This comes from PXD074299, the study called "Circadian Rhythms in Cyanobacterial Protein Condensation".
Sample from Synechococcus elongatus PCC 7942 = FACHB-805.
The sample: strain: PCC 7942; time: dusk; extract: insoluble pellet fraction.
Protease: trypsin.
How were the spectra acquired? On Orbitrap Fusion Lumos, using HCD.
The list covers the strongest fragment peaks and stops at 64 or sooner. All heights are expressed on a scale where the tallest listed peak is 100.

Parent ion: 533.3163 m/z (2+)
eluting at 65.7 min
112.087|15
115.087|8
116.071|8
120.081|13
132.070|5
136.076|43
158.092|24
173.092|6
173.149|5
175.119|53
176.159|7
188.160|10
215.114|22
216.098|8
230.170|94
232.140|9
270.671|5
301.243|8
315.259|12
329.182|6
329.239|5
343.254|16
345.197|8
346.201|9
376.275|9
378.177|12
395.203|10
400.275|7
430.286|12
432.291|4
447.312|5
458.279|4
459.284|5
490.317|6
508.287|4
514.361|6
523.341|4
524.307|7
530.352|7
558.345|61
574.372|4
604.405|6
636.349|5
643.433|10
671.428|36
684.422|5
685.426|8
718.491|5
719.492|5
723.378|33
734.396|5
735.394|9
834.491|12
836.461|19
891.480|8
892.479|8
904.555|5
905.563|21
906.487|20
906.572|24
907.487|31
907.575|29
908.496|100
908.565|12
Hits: {"[+229.1629]-LSQLYGR": "99%"}
Mods: a TMT 6/10/11-plex tag on the N-terminus
Chemical formula: C45[13C]4H81N12[15N]O13
Matched intensity: 51%
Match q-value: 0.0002
Protein's organism: Synechococcus elongatus
Order not fixed by the main ion series: none
Peaks accounted for: whole tag at 230.170; b3 at 558.345; y1 at 175.119; imm. Y at 136.076; b4 at 671.428; y6 at 723.378; y1-NH3 at 158.092; y2-NH3 at 215.114; b1 at 343.254; imm. R-NH3 at 112.087; a1 at 315.259; b2 at 430.286; y3-NH3 at 378.177; b5 at 834.491; a4 at 643.433; y3 at 395.203; y2 at 232.140; a3 at 530.352; p-H2O 2+ at 524.307; internal SQL at 329.182; y5 at 636.349; y4 at 508.287